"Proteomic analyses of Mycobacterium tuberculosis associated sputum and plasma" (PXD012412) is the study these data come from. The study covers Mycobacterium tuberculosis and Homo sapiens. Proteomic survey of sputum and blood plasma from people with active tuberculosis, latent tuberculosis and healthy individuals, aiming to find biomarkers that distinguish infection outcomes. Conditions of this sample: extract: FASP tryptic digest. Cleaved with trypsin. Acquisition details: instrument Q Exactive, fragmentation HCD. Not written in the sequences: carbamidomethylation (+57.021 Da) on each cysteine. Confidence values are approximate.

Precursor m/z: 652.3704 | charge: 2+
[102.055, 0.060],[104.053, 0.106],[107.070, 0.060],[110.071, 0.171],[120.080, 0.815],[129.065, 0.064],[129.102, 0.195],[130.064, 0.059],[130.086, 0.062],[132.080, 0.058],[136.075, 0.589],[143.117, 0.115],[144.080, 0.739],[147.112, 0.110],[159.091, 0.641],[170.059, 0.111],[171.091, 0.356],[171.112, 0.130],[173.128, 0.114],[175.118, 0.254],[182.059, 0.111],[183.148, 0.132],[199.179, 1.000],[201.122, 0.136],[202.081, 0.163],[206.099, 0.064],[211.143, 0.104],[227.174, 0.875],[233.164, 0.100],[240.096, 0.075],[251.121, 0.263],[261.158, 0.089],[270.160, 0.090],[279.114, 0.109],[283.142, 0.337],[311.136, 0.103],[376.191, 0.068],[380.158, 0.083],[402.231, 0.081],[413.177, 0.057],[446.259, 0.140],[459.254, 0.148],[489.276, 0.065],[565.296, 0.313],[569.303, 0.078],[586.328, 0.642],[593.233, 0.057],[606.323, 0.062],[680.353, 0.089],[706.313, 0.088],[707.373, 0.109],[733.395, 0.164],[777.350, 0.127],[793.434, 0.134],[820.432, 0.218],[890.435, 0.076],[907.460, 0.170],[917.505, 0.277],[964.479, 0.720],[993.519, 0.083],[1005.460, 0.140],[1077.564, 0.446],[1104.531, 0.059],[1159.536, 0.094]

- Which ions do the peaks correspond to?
  175.118: y1 +R, 376.191: y4 +SGG, 489.276: y5 +L, 586.328: y6 +P, 733.395: y7 +F, 820.432: y8 +S, 907.460: y9 +S, 964.479: y10 +G, 1077.564: y11 +I, 227.174: b2 +IL, 569.303: y6-NH3, 890.435: y9-NH3, 199.179: a2, 143.117: int(IG-CO), 171.112: int(IG), 173.128: int(LS-CO), 183.148: int(PL-CO), 201.122: int(LS), 202.081: int(SGG), 211.143: int(PL), 120.080: imm(F)

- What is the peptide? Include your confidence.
  ILIGSSFPLSGGR
Chance of being right: 0.99

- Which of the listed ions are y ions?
  y1, y4, y5, y6, y7, y8, y9, y10 and y11.

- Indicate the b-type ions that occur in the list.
  b2.

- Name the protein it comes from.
  Protein-arginine deiminase type-2 (PADI2, Q9Y2J8, Homo sapiens), residues 429 to 441.